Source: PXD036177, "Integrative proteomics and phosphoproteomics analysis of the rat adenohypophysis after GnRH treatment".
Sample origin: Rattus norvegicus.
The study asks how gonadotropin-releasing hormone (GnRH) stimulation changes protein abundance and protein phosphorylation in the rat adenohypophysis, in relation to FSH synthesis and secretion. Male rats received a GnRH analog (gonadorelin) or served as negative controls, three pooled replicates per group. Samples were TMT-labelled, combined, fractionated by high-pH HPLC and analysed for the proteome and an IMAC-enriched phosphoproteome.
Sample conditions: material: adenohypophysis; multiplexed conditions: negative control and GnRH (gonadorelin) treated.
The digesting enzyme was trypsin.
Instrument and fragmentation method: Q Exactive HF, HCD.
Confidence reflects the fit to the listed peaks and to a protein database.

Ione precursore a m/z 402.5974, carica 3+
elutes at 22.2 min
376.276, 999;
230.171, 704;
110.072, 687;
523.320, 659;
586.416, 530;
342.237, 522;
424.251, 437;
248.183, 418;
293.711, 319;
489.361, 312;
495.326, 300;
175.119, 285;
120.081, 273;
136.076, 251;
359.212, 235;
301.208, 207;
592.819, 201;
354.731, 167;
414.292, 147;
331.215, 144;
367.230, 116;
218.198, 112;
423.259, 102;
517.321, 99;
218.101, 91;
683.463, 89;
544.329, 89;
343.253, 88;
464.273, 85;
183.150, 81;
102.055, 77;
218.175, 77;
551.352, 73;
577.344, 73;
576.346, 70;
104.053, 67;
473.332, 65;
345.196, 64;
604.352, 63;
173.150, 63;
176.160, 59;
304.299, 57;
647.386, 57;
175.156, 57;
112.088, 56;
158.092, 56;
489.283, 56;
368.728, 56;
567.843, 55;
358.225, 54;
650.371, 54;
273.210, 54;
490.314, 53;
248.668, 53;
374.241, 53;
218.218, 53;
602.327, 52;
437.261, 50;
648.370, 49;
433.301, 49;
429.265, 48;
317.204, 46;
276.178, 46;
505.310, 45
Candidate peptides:
1. (+229.16)-HGVPPLK(+229.16) [99%]
Modifications: a TMT 6/10/11-plex tag on the N-terminus and a TMT 6/10/11-plex tag on K7 | Molecular formula: C51[13C]8H98N12[15N]2O12 | Theoretical neutral mass: 1204.7698 Da | Error: +0.5 ppm | Intensity explained: 56% | Bond coverage: 6 of 6 | Measured neutral mass: 1204.770 Da | Order taken from the database: none
Peak annotations: 376.276 (y1), 230.171 (intact tag), 110.072 (imm. H), 523.320 (b3), 586.416 (y3), 342.237 (y4²⁺), 424.251 (b2), 293.711 (y3²⁺), 489.361 (y2), 495.326 (a3), 359.212 (b5²⁺), 367.230 (b1), 683.463 (y4), 505.310 (b3-H2O)